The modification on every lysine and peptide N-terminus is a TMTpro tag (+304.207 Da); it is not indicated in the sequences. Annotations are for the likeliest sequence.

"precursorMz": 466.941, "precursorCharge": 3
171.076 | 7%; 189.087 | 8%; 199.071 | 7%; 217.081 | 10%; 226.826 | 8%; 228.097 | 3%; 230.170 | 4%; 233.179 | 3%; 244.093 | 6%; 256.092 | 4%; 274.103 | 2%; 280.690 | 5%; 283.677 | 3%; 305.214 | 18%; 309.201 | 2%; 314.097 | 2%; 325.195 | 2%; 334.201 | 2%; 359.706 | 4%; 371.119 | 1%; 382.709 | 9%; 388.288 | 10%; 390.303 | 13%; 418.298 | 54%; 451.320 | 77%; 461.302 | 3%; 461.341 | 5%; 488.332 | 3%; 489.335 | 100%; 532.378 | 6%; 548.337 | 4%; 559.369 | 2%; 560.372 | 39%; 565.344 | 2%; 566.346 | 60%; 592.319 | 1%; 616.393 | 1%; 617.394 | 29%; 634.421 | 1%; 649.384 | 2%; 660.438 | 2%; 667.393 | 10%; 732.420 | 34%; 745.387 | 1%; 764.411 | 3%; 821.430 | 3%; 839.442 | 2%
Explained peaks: 451.320 [y1 +K], 566.346 [y2 +D], 283.677 [y2(2+)], 667.393 [y3 +T], 334.201 [y3(2+)], 839.442 [y5 +GD], 418.298 [b1 +L], 489.335 [b2 +A], 560.372 [b3 +A], 617.394 [b4 +G], 732.420 [b5 +D], 548.337 [y2-18], 649.384 [y3-18], 325.195 [y3-18(2+)], 764.411 [y4-18], 382.709 [y4-18(2+)], 821.430 [y5-18], 390.303 [a1], 461.341 [a2], 532.378 [a3], 189.087 [internal-DT-28], 199.071 [internal-DT-18], 217.081 [internal-DT], 244.093 [internal-AGD], 256.092 [internal-GDT-18], 274.103 [internal-GDT], 305.214 [cleaved tag]
Best candidate: LAAGDTDK, confident, 99%
Chemical formula: C48[13C]14H105N11[15N]4O20; Calculated monoisotopic mass: 1397.8011 Da; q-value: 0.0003; Source protein: Large ribosomal subunit protein bL9 (rplI, Q6MRP1); Protein positions: 81-88; Taxon: Bdellovibrio bacteriovorus; Neutral mass: 1397.801 Da

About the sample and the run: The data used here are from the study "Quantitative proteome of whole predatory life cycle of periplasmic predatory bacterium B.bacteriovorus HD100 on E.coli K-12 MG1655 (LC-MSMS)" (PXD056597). The sample comes from Bdellovibrio bacteriovorus HD100. Sample details: strain: HD100 and K-12 MG1655; material: cell pellet; genotype: wild type; medium: Ca/HEPES buffer. The protease used was trypsin. The instrument was Orbitrap Fusion Lumos.